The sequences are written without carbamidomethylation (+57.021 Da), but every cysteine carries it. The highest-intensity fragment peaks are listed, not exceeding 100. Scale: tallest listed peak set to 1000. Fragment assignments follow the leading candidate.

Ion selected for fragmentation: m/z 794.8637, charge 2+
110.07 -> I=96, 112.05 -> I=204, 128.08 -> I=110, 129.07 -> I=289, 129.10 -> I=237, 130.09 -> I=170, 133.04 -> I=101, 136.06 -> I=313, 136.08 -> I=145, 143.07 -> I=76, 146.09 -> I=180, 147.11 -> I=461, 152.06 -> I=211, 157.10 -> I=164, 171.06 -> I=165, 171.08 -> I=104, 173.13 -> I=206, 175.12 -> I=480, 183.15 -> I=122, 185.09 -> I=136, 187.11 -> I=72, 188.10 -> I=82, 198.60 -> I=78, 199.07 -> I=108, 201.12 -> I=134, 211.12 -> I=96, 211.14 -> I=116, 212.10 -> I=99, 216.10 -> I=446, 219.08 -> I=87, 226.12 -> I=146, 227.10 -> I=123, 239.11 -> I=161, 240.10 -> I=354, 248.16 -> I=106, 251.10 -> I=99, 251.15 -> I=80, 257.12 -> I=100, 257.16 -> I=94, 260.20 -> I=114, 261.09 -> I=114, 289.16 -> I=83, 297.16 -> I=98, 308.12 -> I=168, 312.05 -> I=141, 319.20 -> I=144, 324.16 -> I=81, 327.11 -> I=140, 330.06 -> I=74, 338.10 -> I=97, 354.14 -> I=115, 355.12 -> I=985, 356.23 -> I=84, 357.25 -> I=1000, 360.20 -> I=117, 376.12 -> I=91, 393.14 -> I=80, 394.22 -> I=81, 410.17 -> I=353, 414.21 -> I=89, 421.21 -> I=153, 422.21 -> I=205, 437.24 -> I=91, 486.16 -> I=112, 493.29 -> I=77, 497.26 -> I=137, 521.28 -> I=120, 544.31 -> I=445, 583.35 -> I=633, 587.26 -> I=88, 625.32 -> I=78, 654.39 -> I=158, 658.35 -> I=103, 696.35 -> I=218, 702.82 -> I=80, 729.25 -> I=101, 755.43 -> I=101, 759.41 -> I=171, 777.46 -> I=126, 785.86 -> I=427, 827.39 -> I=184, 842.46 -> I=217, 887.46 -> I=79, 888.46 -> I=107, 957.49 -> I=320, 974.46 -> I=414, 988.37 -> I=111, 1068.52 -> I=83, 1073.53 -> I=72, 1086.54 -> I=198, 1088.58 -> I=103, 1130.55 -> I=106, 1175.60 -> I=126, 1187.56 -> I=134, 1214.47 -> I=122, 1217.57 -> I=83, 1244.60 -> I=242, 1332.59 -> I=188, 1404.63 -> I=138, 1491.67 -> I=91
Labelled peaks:
y1	147.11
y2	260.20
y3	357.25
y5	583.35
y6	654.39
y7	755.43
y8	842.46
y9	957.49
y10	1086.54
y11	1217.57
y12	1332.59
b2	257.12
y1-H2O	129.10
y1-NH3	130.09
y10-H2O	1068.52
b2-H2O	239.11
b2-NH3	240.10
b3-H2O	354.14
b3-NH3	355.12
b4-NH3	486.16
b6-H2O	729.25
b9-H2O	988.37
b11-H2O	1214.47
prec-H2O++	785.86
internal-PEP	324.16
internal-DME	376.12
internal-PEPL	437.24
Assignment: QQDMEDSTAPEPLK
Confidence in the match: 99%
Other candidates: -
Formula: C65H105N17O27S
Calculated mass: 1587.7087 Da
Mass error: +2.6 ppm
Matched intensity: 39%
From protein: Large ribosomal subunit protein bL28m (mrpl-28, O76606)
Location: 241-254
Organism: Caenorhabditis elegans
Precursor neutral mass: 1587.713 Da
Residues whose order the peaks leave open: P10-E11

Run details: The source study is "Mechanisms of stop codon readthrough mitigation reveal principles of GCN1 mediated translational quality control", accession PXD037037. Species listed for the study: Caenorhabditis elegans and Homo sapiens. The digestion used trypsin. Spectra were acquired by HCD fragmentation; the instrument was Q Exactive HF.